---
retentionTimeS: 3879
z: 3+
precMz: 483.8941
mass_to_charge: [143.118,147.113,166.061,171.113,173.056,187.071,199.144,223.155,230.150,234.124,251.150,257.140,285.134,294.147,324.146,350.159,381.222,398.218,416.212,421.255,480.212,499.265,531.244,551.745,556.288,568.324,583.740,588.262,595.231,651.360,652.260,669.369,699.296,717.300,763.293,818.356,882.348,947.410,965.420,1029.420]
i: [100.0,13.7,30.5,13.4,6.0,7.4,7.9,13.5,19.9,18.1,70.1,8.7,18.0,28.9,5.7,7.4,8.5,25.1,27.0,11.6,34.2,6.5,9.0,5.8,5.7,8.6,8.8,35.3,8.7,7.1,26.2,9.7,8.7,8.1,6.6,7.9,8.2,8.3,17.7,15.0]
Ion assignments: 147.113 (y1); 294.147 (y2); 480.212 (y4); 652.260 (y6); 882.348 (y8); 1029.420 (y9); 583.740 (y10 2+); 171.113 (b2); 421.255 (b4); 568.324 (b5); 669.369 (b6); 230.150 (y2-CH4SO); 416.212 (y4-CH4SO); 531.244 (y5-CH4SO); 588.262 (y6-CH4SO); 717.300 (y7-CH4SO); 763.293 (y7-H2O); 818.356 (y8-CH4SO); 965.420 (y9-CH4SO); 551.745 (y10-CH4SO 2+); 651.360 (b6-H2O); 143.118 (a2); 173.056 (GD internal); 187.071 (EG internal); 223.155 (IH-CO internal); 251.150 (IH internal); 257.140 (HF-CO internal); 285.134 (HF internal); 398.218 (IHF internal); 499.265 (IHFT internal)
Assignment: GIIHFTEGDGEM[+15.9949]K
ID confidence: high, 99%
Also possible: none
PTMs: oxidation on M12
Elemental formula: C62H96N16O22S
Theoretical neutral mass: 1448.6606 Da
Precursor mass error: -0.1 ppm
Explained intensity: 84%
Cleavages seen: 9 of 12
From protein: Superoxide dismutase [Cu-Zn] (B9G79_16845, A0A1Z3NCG7)
Protein's organism: Bdellovibrio bacteriovorus
Order taken from the database: G1-I2, G8-D9, G10-E11

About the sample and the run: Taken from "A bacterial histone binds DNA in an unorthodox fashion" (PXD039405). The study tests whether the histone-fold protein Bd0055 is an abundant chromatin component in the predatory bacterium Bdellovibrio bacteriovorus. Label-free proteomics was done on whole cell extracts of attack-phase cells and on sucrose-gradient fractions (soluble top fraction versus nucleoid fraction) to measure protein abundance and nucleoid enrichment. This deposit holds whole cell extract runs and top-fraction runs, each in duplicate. Sample details: organism: Bdellovibrio bacteriovorus; material: cells; extract: whole cell extract; method: Q Exactive, HCD, 120 min gradient. Digestion protease: trypsin. Precursor fragmentation: HCD.